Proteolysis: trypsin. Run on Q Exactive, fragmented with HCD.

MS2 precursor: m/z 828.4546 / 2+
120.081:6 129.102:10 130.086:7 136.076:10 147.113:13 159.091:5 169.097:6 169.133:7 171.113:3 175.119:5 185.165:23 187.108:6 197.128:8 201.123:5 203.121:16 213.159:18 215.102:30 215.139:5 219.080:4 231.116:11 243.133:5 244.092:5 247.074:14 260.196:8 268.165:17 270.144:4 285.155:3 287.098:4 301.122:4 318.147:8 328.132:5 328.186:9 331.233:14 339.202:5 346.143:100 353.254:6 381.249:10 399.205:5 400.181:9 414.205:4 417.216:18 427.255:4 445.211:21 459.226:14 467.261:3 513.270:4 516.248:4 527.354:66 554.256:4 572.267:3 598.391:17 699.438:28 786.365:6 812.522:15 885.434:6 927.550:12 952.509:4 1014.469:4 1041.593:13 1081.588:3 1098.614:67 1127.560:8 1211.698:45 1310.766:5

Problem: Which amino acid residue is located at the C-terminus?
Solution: K, lysine.

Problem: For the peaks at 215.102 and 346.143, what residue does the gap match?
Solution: The residue mass of methionine (M) is 131.040, which matches the gap of 131.041.

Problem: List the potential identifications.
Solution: VDMVLGNDITAPVAIK
Chance of being right: 0.99

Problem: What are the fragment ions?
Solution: 346.143 (b3) | 1098.614 (y11) | 527.354 (y5) | 1211.698 (y12) | 215.102 (b2) | 699.438 (y7) | 185.165 (internal VL-CO) | 445.211 (b4) | 213.159 (internal VL) | 417.216 (a4) | 268.165 (internal APV) | 598.391 (y6) | 203.121 (internal MV-CO) | 812.522 (y8) | 331.233 (y3) | 247.074 (internal DM) | 459.226 (internal DMVL) | 1041.593 (y10) | 147.113 (y1) | 927.550 (y9) | 231.116 (internal MV) | 129.102 (y1-H2O) | 381.249 (internal PVAI) | 400.181 (internal LGND) | 260.196 (y2) | 318.147 (a3) | 197.128 (internal PV) | 169.133 (internal PV-CO) | 130.086 (y1-NH3) | 169.097 (internal AP) | 187.108 (a2) | 1310.766 (y13) | 215.139 (internal IT) | 328.132 (b3-H2O) | 339.202 (internal APVA) | 219.080 (internal DM-CO) | 270.144 (internal TAP) | 287.098 (internal GND) | 1081.588 (y11-NH3) | 171.113 (internal LG) | 285.155 (internal LGN)

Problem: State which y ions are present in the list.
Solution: y1, y2, y3, y5, y6, y7, y8, y9, y10, y11, y12 and y13.

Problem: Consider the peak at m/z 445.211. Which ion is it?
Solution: mz=445.211; ion=b4; description=the first 4 residues (VDMV), charge 1+

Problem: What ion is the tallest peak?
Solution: Ion: b3. m/z: 346.143. Corresponds to the first 3 residues (VDM), charge 1+.